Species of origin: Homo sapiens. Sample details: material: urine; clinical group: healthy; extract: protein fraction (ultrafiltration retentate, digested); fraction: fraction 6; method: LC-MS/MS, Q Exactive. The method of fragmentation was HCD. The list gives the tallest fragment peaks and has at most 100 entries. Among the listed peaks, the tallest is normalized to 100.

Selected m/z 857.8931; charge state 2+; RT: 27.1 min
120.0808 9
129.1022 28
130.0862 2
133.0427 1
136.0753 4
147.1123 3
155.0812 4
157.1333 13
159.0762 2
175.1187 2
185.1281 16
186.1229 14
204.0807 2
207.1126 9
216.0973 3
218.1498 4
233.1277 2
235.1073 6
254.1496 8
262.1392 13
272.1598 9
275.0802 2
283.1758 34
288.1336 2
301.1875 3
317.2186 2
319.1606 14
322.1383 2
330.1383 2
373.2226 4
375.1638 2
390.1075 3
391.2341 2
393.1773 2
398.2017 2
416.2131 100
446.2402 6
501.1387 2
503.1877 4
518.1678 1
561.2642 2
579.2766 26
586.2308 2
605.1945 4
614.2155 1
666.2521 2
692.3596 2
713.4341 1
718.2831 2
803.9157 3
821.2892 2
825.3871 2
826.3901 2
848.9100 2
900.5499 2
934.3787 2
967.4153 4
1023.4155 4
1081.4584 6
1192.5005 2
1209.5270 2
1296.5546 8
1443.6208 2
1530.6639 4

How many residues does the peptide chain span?
Number of residues: 15.

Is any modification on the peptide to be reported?
Yes, carbamidomethylation on C8.

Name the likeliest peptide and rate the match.
* IASFSQNC[Carbamidomethyl]DIYPGKD - 0.99

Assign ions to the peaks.
y4 = 416.2131, internal PGK = 283.1758, y5 = 579.2766, b2 = 185.1281, internal GK = 186.1229, y3 = 319.1606, y2 = 262.1392, a2 = 157.1333, b3 = 272.1598, internal SF-CO = 207.1126, imm(F) = 120.0808, b3-H2O = 254.1496, y11 = 1296.5546, y9 = 1081.4584, internal YPGK = 446.2402, internal SF = 235.1073, b9 = 1023.4155, imm(Y) = 136.0753, y8 = 967.4153, internal NC[Carbamidomethyl]DI = 503.1877, internal PG = 155.0812, internal NC[Carbamidomethyl]D = 390.1075, internal SQ = 216.0973, y12 = 1443.6208, y4-H2O = 398.2017, internal AS = 159.0762, internal NC[Carbamidomethyl] = 275.0802, y10-NH3 = 1192.5005, internal SFS = 322.1383, y5-H2O = 561.2642, y10 = 1209.5270, y6 = 692.3596, internal ASFS = 393.1773, internal SQN = 330.1383, imm(C(cam)) = 133.0427, internal QNC[Carbamidomethyl]D = 518.1678

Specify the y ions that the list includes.
y2, y3, y4, y5, y6, y8, y9, y10, y11 and y12.

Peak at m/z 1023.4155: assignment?
At m/z 1023.4155 the ion is b9, which denotes the first 9 residues (IASFSQNCD), charge 1+.

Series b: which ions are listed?
b2, b3 and b9.

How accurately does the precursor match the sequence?
Calc. m/z 857.8907, error +2.8 ppm.